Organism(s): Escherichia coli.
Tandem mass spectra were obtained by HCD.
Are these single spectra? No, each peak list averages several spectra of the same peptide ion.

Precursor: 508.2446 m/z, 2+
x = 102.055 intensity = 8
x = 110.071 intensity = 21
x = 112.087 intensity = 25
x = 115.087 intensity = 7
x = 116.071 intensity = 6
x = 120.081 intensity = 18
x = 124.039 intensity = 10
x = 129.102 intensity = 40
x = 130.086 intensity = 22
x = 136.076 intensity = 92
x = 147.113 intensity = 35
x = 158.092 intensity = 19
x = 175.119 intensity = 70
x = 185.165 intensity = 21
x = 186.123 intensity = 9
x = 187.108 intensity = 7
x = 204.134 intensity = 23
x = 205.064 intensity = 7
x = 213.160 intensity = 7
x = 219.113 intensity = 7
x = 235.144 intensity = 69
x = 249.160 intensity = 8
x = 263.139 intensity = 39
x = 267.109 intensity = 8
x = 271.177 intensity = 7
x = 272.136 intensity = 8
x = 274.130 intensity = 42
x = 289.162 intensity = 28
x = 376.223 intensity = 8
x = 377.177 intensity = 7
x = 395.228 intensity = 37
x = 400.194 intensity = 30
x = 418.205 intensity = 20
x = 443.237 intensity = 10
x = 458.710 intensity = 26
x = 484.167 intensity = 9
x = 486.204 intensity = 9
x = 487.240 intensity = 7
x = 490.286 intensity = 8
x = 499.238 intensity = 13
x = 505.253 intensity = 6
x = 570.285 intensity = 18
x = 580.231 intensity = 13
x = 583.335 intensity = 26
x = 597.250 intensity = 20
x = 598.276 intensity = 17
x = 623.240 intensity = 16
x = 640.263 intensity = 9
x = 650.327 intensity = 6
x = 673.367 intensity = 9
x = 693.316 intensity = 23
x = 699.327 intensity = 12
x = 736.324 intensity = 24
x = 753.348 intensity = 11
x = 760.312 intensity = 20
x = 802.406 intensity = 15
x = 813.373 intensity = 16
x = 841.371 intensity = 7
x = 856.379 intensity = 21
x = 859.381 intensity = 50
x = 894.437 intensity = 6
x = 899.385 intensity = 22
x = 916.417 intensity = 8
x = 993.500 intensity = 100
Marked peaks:
m/z 102.055: imm. E
m/z 112.087: imm. R-NH3
m/z 136.076: imm. Y
m/z 158.092: y1-NH3
m/z 175.119: y1
m/z 235.144: a2
m/z 263.139: b2
m/z 272.136: y3-NH3
m/z 289.162: y3
m/z 376.223: b3
m/z 377.177: y7++
m/z 400.194: y4-H2O
m/z 418.205: y4
m/z 458.710: y8++
m/z 499.238: parent-H2O++
m/z 623.240: y6-NH3
m/z 640.263: y6
m/z 736.324: y7-NH3
m/z 753.348: y7
m/z 813.373: a8
m/z 841.371: b8
m/z 899.385: y8-NH3
m/z 916.417: y8
Rank 1: VYLAEEGGR and a sodium ion in place of a proton (+21.982 Da), position not fixed by the fragments
Estimated confidence: very high
Protein: Protease 7 (ompT, P09169)
Position in protein: 49-57